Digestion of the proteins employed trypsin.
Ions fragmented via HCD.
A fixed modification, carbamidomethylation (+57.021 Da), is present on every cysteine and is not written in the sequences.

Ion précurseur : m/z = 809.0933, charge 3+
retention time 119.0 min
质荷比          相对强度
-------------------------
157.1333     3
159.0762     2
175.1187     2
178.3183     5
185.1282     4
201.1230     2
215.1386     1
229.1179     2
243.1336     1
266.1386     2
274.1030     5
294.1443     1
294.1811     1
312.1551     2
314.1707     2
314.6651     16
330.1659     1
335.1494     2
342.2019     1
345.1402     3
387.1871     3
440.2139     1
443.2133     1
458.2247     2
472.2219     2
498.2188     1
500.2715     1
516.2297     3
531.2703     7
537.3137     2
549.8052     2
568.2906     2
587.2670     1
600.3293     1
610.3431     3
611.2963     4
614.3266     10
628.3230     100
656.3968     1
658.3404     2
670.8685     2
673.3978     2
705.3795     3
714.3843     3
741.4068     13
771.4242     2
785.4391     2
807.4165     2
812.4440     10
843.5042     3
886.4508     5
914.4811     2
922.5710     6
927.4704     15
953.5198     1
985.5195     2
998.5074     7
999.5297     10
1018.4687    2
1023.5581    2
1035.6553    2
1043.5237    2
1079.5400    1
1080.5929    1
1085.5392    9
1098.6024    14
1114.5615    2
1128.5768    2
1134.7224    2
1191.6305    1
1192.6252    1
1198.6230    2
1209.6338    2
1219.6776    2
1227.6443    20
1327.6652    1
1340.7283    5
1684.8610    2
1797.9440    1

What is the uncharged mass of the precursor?
Computed: 2424.258 Da. Method: (m/z − 1.00728) × 3.

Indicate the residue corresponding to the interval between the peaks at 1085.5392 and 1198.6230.
gap=113.0838; residue=leucine or isoleucine (L/I); residue mass=113.0841

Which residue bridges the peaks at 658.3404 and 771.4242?
The residue mass of leucine or isoleucine (L/I) is 113.0841, which matches the gap of 113.0838.

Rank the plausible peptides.
1) IAEESKLDLVEISADAIPPVCR	99%

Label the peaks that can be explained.
157.1333 a2 | 159.0762 SA internal | 175.1187 y1 | 185.1282 b2 | 201.1230 IS internal | 215.1386 EI-CO internal | 229.1179 LD internal | 243.1336 EI internal | 266.1386 y4++ | 274.1030 SAD internal | 294.1811 PPV internal | 312.1551 EIS-H2O internal | 314.1707 b3 | 314.6651 y5++ | 330.1659 EIS internal | 335.1494 y2 | 342.2019 LDL internal | 345.1402 SADA internal | 387.1871 ISAD internal | 443.2133 b4 | 500.2715 b9++ | 531.2703 y4 | 549.8052 b10++ | 611.2963 y5-NH3 | 614.3266 b11++ | 628.3230 y5 | 658.3404 b6 | 670.8685 b12++ | 705.3795 b13-H2O++ | 714.3843 b13++ | 741.4068 y6 | 771.4242 b7 | 807.4165 b15++ | 812.4440 y7 | 886.4508 b8 | 927.4704 y8 | 998.5074 y9 | 999.5297 b9 | 1080.5929 b10-H2O | 1085.5392 y10 | 1098.6024 b10 | 1198.6230 y11 | 1209.6338 b11-H2O | 1227.6443 b11 | 1327.6652 y12 | 1340.7283 b12 | 1684.8610 b16 | 1797.9440 b17

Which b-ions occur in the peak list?
b2, b3, b4, b6, b7, b8, b9, b10, b11, b12, b13, b15, b16 and b17.